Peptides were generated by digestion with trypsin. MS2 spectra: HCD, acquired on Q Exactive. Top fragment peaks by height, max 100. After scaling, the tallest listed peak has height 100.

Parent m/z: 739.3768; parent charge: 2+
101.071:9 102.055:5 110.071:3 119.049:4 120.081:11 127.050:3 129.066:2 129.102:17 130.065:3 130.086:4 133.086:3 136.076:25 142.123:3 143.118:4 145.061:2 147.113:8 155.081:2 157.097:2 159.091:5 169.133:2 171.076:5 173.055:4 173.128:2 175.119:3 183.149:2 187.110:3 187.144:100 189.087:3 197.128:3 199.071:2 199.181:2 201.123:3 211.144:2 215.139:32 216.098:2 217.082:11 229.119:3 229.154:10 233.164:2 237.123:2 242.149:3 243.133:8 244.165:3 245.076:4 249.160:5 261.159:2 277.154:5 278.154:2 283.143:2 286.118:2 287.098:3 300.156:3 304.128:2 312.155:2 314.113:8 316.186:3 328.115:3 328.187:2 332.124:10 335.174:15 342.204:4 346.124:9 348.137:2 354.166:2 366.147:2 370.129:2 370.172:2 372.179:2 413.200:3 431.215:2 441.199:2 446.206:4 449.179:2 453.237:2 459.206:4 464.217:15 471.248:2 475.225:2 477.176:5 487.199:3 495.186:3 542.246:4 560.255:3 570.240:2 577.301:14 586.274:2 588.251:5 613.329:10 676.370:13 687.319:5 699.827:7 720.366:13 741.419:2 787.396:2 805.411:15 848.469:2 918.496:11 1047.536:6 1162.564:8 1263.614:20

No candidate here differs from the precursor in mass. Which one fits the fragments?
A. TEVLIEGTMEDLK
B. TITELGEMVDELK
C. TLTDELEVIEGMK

Which one? C, TLTDELEVIEGMK.

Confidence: 0.99
Annotation:
102.06  immonium E
129.10  y1-H2O
130.09  y1-NH3
147.11  y1
187.14  a2
189.09  TD-CO internal
197.13  b2-H2O
199.07  TD-H2O internal
201.12  EV-CO internal
215.14  b2
217.08  TD internal
229.12  EV internal
243.13  EL internal
245.08  DE internal
278.15  y2
300.16  IEG internal
316.19  b3
328.12  TDE-H2O internal
335.17  y3
342.20  LEV internal
346.12  TDE internal
354.17  ELE-H2O internal
372.18  ELE internal
413.20  b4-H2O
431.22  b4
446.21  y4-H2O
459.21  LTDE internal
464.22  y4
471.25  ELEV internal
542.25  b5-H2O
560.26  b5
577.30  y5
676.37  y6
787.40  y7-H2O
805.41  y7
918.50  y8
1047.54  y9
1162.56  y10
1263.61  y11